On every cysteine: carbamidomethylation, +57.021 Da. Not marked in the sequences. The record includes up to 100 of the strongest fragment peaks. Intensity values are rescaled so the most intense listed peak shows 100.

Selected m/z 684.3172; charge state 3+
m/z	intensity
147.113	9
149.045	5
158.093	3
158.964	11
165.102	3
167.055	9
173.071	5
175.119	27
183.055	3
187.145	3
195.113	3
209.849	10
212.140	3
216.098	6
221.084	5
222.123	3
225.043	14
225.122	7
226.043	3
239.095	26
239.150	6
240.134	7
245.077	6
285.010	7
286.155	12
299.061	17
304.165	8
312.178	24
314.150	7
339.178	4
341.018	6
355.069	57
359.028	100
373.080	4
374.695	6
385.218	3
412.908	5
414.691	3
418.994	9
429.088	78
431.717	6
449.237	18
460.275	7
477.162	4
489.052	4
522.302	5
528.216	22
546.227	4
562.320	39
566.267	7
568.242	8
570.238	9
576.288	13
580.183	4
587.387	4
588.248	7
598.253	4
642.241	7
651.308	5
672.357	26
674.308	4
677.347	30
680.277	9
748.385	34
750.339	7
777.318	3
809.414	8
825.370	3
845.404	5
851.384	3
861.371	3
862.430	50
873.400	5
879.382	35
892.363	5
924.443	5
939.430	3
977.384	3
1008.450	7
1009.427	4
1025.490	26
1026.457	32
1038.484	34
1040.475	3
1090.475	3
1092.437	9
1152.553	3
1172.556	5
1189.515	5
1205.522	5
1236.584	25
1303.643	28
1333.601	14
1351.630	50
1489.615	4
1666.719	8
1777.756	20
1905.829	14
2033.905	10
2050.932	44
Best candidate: KQQSYDEFYNADLHHR
Match probability: 99%
Modified residues: none; Chemical formula: C90H127N27O29; Share of listed intensity explained: 38%; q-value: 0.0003; Protein: Radical SAM domain protein (NVIE_028400, A0A060HKS1); Position in protein: 137-152; Species: Nitrososphaera viennensis; Measured neutral mass: 2049.930 Da
Labelled peaks: 158.09 = y(1)-NH3; 175.12 = y(1); 225.12 = y(3)++; 239.15 = b(2)-H2O; 240.13 = b(2)-NH3; 312.18 = y(2); 339.18 = y(5)++; 374.70 = y(6)++; 385.22 = b(3); 431.72 = y(7)++; 449.24 = y(3); 562.32 = y(4); 651.31 = y(10)++; 677.35 = y(5); 748.39 = y(6); 750.34 = b(6); 845.40 = y(7)-NH3; 851.38 = a(7); 861.37 = b(7)-H2O; 862.43 = y(7); 879.38 = b(7); 1008.45 = b(8)-H2O; 1009.43 = b(8)-NH3; 1025.49 = y(8); 1026.46 = b(8); 1172.56 = y(9); 1189.52 = b(9); 1489.62 = b(12); 1666.72 = y(13); 1777.76 = y(14)-NH3; 1905.83 = y(15)-NH3; 2050.93 = precursor

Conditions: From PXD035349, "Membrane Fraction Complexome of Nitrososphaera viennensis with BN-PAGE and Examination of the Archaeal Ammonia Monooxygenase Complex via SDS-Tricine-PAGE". The sample material stems from Nitrososphaera viennensis EN76. Experimental condition: strain: EN76; material: membrane fraction; medium: freshwater medium with ammonium chloride and pyruvate; setting: continuous bioreactor culture; extract: n-dodecyl-beta-D-maltoside solubilised membrane proteins, gel bands. Protease for the digest: trypsin. The instrument was Q Exactive HF. Multiply charged fragments may be listed at their singly charged m/z, since the data were charge-deconvoluted.